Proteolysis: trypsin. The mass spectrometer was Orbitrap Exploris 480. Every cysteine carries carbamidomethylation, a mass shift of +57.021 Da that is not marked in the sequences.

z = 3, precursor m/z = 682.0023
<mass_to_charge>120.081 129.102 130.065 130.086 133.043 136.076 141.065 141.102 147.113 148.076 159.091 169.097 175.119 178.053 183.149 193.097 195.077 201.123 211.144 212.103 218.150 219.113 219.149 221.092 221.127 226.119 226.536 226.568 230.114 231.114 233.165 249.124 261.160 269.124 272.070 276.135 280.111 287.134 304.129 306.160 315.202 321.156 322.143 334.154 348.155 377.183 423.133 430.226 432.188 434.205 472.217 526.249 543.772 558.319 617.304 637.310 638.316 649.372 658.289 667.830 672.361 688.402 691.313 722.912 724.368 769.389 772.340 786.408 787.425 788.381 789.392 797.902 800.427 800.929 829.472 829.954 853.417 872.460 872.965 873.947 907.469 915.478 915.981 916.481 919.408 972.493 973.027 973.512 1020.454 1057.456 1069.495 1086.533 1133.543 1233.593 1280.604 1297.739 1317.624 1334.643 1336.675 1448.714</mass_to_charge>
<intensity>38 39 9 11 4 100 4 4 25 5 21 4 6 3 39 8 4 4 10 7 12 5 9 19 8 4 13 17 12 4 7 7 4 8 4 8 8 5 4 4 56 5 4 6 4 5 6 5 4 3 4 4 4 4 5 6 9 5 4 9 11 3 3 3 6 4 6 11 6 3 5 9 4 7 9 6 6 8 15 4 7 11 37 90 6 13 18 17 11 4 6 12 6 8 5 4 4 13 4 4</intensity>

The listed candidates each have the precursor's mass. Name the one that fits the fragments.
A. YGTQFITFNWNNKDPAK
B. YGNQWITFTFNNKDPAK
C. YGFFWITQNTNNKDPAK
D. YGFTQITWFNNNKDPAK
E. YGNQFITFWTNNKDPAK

A fits best.

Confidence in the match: 0.99
Fragment assignments: 120.081 [immonium F]; 129.102 [y1-H2O+]; 130.086 [y1-NH3+]; 136.076 [immonium Y]; 141.102 [int. PA-CO]; 147.113 [y1+]; 159.091 [immonium W]; 169.097 [int. PA]; 193.097 [a2+]; 201.123 [y2-NH3+]; 212.103 [int. TQ-H2O]; 218.150 [y2+]; 221.092 [b2+]; 221.127 [int. TF-CO]; 230.114 [int. TQ]; 231.114 [int. TF-H2O]; 233.165 [int. FI-CO]; 249.124 [int. TF]; 261.160 [int. FI]; 269.124 [int. GTQ-H2O]; 276.135 [int. QF]; 287.134 [int. GTQ]; 304.129 [b3-H2O+]; 315.202 [y3+]; 322.143 [b3+]; 377.183 [int. TQF]; 430.226 [y4+]; 432.188 [b4-H2O+]; 434.205 [int. GTQF]; 472.217 [int. NNKD]; 543.772 [y9++]; 558.319 [y5+]; 617.304 [y10++]; 667.830 [y11++]; 672.361 [y6+]; 724.368 [y12++]; 769.389 [y7-NH3+]; 786.408 [y7+]; 789.392 [y13-NH3++]; 797.902 [y13++]; 853.417 [y14-NH3++]; 972.493 [y8+]; 1069.495 [y9-NH3+]; 1086.533 [y9+]; 1233.593 [y10+]; 1317.624 [y11-NH3+]; 1334.643 [y11+]